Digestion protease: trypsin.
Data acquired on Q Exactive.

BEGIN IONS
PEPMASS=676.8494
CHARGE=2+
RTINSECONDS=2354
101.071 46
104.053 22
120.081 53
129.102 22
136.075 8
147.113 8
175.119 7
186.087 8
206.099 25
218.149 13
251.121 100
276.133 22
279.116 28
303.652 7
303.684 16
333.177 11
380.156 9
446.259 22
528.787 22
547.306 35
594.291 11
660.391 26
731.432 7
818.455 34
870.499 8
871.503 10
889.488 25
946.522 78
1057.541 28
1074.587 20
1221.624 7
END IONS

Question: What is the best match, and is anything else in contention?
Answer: MFQGASALTLDAK
Estimated confidence: 0.99
Also possible: none found

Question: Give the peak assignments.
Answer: 101.07 imm(Q), 104.05 imm(M), 120.08 imm(F), 129.10 y1-H2O, 147.11 y1, 186.09 internal-QG, 218.15 y2, 251.12 a2, 276.13 internal-FQ, 279.12 b2, 333.18 y3, 446.26 y4, 528.79 y11-H2O 2+, 547.31 y5, 660.39 y6, 731.43 y7, 818.46 y8, 871.50 y9-H2O, 889.49 y9, 946.52 y10, 1057.54 y11-NH3, 1074.59 y11, 1221.62 y12

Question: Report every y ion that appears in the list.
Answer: y1, y2, y3, y4, y5, y6, y7, y8, y9, y10, y11 and y12.